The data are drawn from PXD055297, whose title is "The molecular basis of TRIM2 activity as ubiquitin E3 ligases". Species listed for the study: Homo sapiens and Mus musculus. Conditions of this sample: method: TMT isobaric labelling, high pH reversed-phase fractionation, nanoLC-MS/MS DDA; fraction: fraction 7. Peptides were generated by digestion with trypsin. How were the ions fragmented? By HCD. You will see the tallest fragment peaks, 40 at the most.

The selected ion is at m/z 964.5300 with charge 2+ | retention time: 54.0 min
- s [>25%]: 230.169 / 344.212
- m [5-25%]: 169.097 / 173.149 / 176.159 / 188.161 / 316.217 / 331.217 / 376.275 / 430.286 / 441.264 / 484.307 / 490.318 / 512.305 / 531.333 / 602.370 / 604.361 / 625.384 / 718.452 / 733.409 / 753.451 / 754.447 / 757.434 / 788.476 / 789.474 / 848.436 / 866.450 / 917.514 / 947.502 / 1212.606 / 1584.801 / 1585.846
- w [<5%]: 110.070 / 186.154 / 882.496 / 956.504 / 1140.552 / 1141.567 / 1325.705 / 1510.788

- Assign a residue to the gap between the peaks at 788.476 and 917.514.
  That is a gap of 129.038, so it matches glutamate (E) (residue mass 129.043).

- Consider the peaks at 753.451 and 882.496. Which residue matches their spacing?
  The difference is 129.045, which corresponds to glutamate (E), residue mass 129.043.

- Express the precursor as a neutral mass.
  It comes to 1927.045 Da, via (m/z − 1.00728) × 2.

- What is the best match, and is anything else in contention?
  (tmt)-NPALQEEEALNNK(tmt) - very strong

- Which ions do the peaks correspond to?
  230.169 is whole tag, 316.217 is a1+, 344.212 is b1+, 376.275 is y1+, 441.264 is b2+, 484.307 is a3+, 490.318 is y2+, 512.305 is b3+, 604.361 is y3+, 625.384 is b4+, 753.451 is b5+, 788.476 is y5+, 789.474 is y5+ iso1, 882.496 is b6+, 917.514 is y6+, 1140.552 is b8+

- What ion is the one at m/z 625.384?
  That's b4+ at m/z 625.384, in other words the first 4 residues (NPAL), charge 1+.